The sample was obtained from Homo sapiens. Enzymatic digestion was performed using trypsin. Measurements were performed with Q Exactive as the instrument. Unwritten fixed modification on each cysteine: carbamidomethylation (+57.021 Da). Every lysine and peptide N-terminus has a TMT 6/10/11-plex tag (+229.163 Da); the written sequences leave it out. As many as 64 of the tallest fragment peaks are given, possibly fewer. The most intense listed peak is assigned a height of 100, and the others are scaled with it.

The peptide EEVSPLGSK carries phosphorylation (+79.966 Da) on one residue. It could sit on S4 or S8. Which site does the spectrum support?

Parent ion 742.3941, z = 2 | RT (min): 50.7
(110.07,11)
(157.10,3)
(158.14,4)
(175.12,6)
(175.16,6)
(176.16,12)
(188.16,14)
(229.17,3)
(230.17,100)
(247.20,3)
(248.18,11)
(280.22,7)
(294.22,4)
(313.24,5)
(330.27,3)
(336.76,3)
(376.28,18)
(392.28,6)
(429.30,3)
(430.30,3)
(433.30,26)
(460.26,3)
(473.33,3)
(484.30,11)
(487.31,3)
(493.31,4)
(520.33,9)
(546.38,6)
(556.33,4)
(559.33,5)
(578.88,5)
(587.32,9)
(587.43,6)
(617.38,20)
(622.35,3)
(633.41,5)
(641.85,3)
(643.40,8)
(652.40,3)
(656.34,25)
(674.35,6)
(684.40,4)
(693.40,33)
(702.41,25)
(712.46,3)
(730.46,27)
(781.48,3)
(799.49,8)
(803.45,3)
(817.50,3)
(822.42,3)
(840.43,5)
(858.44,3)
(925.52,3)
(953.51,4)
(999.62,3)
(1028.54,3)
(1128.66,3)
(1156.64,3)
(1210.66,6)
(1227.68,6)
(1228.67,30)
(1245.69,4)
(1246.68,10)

Modified at S4: EEVS(+79.97)PLGSK. S4 fits y3+ at 520.33, y4+ at 633.41 and y5+ at 730.46; the alternative, S8, fails to.

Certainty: 85%
Other possibilities: EEVS(+79.97)PLSGK, 15%
Assignments (first sequence):
230.17	intact tag
376.28	y1+
460.26	a2+
520.33	y3+
559.33	a3+
587.32	b3+
633.41	y4+
656.34	b4-H3PO4+
693.40	p-H3PO4++
712.46	y5-H2O+
730.46	y5+
799.49	y6-H3PO4+